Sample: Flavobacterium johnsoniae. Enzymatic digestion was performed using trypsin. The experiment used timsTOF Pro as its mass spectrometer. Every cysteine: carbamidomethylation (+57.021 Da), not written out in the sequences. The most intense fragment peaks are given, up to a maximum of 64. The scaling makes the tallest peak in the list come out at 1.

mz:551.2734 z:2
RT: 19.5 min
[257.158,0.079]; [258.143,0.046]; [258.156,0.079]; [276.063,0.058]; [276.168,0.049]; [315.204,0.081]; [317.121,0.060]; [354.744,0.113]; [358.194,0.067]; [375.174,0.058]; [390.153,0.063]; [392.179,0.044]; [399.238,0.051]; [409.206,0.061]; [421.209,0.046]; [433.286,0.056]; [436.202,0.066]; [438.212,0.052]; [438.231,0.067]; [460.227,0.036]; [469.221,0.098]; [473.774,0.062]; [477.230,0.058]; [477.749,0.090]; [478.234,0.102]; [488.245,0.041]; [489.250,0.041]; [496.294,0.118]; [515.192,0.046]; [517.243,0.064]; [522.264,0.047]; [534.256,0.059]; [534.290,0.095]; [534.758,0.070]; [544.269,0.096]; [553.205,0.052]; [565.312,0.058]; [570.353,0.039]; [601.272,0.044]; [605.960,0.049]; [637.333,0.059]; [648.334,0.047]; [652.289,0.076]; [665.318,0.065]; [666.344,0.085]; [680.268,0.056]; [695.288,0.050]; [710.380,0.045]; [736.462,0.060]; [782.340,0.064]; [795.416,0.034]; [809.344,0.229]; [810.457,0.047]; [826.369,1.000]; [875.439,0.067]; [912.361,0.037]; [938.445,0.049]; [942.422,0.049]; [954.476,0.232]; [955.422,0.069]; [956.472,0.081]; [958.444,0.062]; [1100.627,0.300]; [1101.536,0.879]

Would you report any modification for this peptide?
No.

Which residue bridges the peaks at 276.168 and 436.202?
With a residue mass of 160.031, cysteine (C) with carbamidomethylation matches the gap of 160.034.

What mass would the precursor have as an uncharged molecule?
From (m/z − 1.00728) × 2 we get 1100.532 Da.

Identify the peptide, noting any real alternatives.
{"FKCDLYQK": "99%"}

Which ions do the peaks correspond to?
257.158 (y2-H2O), 258.143 (y2-NH3), 258.156 (b2-H2O), 276.168 (b2), 392.179 (int. DLY), 421.209 (y3-NH3), 436.202 (b3), 438.231 (y3), 469.221 (b7-H2O++), 517.243 (int. KCDL), 534.290 (y4-NH3), 648.334 (y5-H2O), 666.344 (y5), 809.344 (y6-NH3), 826.369 (y6), 954.476 (y7), 955.422 (b7), 1101.536 (precursor)